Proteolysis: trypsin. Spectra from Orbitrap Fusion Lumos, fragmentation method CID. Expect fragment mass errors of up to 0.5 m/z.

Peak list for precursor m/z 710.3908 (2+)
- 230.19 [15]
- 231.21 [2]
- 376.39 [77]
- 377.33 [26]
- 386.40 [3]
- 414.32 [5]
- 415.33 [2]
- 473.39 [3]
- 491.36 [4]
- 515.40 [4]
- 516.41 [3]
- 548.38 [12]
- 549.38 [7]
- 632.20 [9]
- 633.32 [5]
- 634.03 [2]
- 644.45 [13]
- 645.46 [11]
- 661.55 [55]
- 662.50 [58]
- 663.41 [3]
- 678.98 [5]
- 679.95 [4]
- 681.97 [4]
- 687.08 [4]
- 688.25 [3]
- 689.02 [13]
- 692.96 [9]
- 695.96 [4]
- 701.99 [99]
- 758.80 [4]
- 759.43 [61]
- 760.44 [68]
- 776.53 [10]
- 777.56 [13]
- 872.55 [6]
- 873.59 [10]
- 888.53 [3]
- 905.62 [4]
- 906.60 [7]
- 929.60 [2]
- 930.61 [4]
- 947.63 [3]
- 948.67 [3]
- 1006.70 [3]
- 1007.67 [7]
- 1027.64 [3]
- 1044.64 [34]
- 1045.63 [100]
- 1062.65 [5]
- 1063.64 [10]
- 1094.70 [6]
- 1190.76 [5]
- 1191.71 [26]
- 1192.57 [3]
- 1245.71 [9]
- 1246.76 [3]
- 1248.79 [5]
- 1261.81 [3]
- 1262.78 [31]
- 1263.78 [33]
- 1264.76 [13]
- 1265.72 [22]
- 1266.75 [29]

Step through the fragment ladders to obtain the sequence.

For the precursor at m/z 710.3908 in charge state 2+, the neutral mass is 1418.767 Da.

From the C-terminus, the y series, with water plus one proton (19.018) as its origin:
y1 376.39: +357.37 = K(+229.16)
y2 491.36: +114.97 = D
y3 548.38: +57.02 = G
y4 661.55: +113.17 = L/I
y5 776.53: +114.98 = D
y6 905.62: +129.09 = E
y7 1006.70: +101.08 = T
From the last y ion up to MH+: 413.07 = a gap that may be A + L/I, or P + S, after taking off the terminal +229.16 (this step gives no order)

b-ion ladder, read starting at the N-terminus, from a single proton (1.007):
b2 414.32: +413.31 = a gap that may be A + L/I, or P + S, after taking off the terminal +229.16 (this step gives no order)
b3 515.40: +101.08 = T
b4 644.45: +129.05 = E
b5 759.43: +114.98 = D
b6 872.55: +113.12 = L/I
b7 929.60: +57.05 = G
b8 1044.64: +115.04 = D
Last b ion to MH+ minus water: 357.12 = K(+229.16)

Partial sequence: <413.31>TEDLGDK[TMT6plex]. Any L could be I.

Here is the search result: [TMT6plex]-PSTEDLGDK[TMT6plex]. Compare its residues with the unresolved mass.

413.31 Da is [TMT6plex]-PS, whose residues add up to 413.248.
Calculated mass 1418.766 Da; observed 1418.767 Da.

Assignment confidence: very strong, 99%
Matched peaks:
y1 376.39
y1 isotope 377.33
a2 386.40
b2 414.32
y2-H2O 473.39
y2 491.36
b3 515.40
y3 548.38
b4 644.45
y4 661.55
b5 759.43
y5 776.53
b6 872.55
y6-NH3 888.53
y6 905.62
b7 929.60
y7 1006.70
b8 1044.64